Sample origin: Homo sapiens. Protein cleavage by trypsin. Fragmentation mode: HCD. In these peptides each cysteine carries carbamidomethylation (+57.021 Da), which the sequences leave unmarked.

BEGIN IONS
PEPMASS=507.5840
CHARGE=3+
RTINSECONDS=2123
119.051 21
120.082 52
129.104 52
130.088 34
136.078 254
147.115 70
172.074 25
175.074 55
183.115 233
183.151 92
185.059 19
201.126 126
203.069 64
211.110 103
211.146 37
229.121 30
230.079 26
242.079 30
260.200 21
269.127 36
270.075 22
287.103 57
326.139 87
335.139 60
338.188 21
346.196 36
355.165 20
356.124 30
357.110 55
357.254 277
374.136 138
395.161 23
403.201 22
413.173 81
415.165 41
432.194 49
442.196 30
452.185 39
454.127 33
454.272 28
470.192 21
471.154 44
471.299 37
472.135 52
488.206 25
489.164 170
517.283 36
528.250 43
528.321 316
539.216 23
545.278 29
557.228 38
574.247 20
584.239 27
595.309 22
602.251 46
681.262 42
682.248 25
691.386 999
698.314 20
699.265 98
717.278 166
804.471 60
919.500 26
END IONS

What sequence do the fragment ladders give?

Precursor neutral mass is 1519.730 Da (m/z 507.5840, charge state 3+).

For the y series, read from the C-terminus and start from water plus a proton (19.018):
y1 147.115: +128.097 = K
y2 260.200: +113.085 = L/I
y3 357.254: +97.054 = P
y4 471.299: +114.045 = N
y5 528.321: +57.022 = G
y6 691.386: +163.065 = Y
y7 804.471: +113.085 = L/I
y8 919.500: +115.029 = D
Between the last y ion and the whole peptide (MH+): 601.24 = an unread stretch

The b-ion series, read from the N-terminus, with a start of 1.007 (one proton):
b2 229.121: +228.114 = maybe D + L/I, or E + V; order not shown
b 488.206: +259.085 = maybe C(+57.02) + V, or M + Q; order not shown
b 602.251: +114.045 = N
b 717.278: +115.027 = D

These steps get as far as [228.114][259.085]NDLYGNPLK, leaving the gaps open. Read L as L or I.

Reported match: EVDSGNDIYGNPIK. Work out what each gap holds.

- EV: calculated 228.111, observed 228.114
- DSG: calculated 259.080, observed 259.085
Peptide mass: 1519.715 Da (calculated).

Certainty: 99%
Annotated peaks: 129.10 is y1-H2O | 130.09 is y1-NH3 | 136.08 is imm. Y | 147.12 is y1 | 172.07 is int. GN | 175.07 is int. DS-CO | 183.15 is int. PI-CO | 185.06 is int. DS-H2O | 201.13 is a2 | 203.07 is int. DS | 211.11 is b2-H2O | 211.15 is int. PI | 229.12 is b2 | 230.08 is int. ND | 260.20 is y2 | 269.13 is int. GNP | 287.10 is int. GND | 326.14 is b3-H2O | 335.14 is int. YGN | 346.20 is y6++ | 357.25 is y3 | 374.14 is int. DSGN | 413.17 is b4-H2O | 432.19 is int. YGNP | 454.27 is y4-NH3 | 470.19 is b5-H2O | 471.30 is y4 | 488.21 is b5 | 528.32 is y5 | 584.24 is b6-H2O | 602.25 is b6 | 691.39 is y6 | 699.27 is b7-H2O | 717.28 is b7 | 804.47 is y7 | 919.50 is y8